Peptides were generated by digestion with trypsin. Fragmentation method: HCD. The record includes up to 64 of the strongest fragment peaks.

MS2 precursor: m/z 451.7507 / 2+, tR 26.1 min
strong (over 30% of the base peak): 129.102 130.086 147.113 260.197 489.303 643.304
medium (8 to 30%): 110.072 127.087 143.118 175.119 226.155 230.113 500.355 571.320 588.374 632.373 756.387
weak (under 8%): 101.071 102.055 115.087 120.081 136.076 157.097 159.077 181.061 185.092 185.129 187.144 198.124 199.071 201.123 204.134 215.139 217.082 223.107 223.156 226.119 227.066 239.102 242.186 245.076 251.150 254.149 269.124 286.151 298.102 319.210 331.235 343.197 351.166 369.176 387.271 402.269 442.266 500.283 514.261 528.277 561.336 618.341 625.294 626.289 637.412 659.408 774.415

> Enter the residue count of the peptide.
It has 7 residues.

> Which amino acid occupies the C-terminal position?
Lysine (K).

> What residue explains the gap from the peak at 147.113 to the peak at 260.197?
The distance between the peaks is 113.084, which fits the residue mass of leucine or isoleucine (L/I), 113.084.

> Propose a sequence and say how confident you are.
ERLEDLK
Match confidence: 0.90

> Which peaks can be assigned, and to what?
102.06 a1; 129.10 y1-H2O; 130.09 y1-NH3; 147.11 y1; 217.08 ED-CO internal; 227.07 ED-H2O internal; 242.19 y2-H2O; 245.08 ED internal; 260.20 y2; 269.12 b2-NH3; 286.15 b2; 500.28 a4; 514.26 RLED internal; 528.28 b4; 625.29 b5-H2O; 643.30 b5; 756.39 b6

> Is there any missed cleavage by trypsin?
1 altogether: after R2.